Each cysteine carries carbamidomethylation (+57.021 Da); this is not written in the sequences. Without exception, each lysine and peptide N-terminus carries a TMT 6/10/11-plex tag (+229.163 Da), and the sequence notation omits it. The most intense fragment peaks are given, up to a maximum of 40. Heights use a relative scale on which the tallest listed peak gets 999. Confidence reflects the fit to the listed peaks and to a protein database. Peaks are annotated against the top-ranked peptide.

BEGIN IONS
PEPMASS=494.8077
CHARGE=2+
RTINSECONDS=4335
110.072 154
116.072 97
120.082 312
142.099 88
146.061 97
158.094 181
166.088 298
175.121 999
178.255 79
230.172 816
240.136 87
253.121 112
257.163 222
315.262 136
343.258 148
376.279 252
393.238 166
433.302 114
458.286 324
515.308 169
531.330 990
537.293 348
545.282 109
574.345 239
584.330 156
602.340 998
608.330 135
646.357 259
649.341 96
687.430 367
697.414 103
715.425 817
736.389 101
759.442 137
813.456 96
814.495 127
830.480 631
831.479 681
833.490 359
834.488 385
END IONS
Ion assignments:
  175.121 y1
  602.340 b4
  531.330 y5
  715.425 b5
  230.172 intact tag
  687.430 a5
  458.286 b2
  646.357 y6
  574.345 a4
  257.163 y2-NH3
  158.094 y1-NH3
  515.308 b3
  584.330 b4-H2O
  343.258 b1
  315.262 a1
  814.495 b6
  697.414 b5-H2O
Interpretation: IDGSLVR, probability 75% or LDGSLVR, probability 25%
Leucine and isoleucine cannot be told apart here.
Neutral mass: 987.601 Da

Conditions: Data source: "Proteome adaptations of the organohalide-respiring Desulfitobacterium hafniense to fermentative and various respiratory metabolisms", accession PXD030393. Source species: Desulfitobacterium hafniense DCB-2. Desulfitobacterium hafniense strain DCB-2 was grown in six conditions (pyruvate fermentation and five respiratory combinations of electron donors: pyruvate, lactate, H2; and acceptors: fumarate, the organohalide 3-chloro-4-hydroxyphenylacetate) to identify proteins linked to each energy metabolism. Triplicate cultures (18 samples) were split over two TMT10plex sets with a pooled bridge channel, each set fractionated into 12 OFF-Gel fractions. Sample details: strain: DCB-2; material: cells; extract: OFF-Gel peptide fraction; fraction: 04. Digestion was done with trypsin. Instrument: Orbitrap Fusion Lumos (fragmentation by HCD).